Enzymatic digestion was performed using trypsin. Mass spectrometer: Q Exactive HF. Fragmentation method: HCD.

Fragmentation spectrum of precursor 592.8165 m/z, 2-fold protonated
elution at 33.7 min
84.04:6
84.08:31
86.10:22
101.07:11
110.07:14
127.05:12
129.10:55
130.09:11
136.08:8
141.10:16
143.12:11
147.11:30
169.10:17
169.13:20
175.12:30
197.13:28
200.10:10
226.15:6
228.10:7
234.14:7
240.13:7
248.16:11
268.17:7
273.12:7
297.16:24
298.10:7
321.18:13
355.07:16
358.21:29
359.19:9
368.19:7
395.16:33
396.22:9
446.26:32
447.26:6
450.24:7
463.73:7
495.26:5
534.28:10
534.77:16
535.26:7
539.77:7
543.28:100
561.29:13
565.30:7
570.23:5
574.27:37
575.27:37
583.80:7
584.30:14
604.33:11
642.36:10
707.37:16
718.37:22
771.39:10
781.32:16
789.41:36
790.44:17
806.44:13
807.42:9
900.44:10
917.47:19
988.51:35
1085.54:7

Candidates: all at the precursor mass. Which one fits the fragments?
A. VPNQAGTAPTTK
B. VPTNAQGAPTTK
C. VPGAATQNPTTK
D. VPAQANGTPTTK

It is D, VPAQANGTPTTK. b and y ions with a match: 7 for A, 7 for B, 9 for C and 13 for D.

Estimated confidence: firm
Ions assigned: 543.28 y11^2+, 129.10 y1-H2O, 789.41 y8, 988.51 y10, 446.26 y4, 84.08 immonium K-NH3, 147.11 y1, 197.13 b2, 297.16 PAQ internal, 718.37 y7, 169.13 a2, 917.47 y9, 169.10 PA internal, 534.77 y11-NH3^2+, 141.10 PA-CO internal, 584.30 precursor-NH3^2+, 604.33 y6, 130.09 y1-NH3, 248.16 y2, 101.07 immonium Q, 900.44 y9-NH3, 771.39 y8-H2O, 534.28 y11-H2O^2+, 200.10 AQ internal, 396.22 b4, 1085.54 y11, 450.24 b5-NH3, 583.80 precursor-H2O^2+, 273.12 NGT internal, 368.19 PAQA internal, 268.17 b3, 84.04 immonium Q-NH3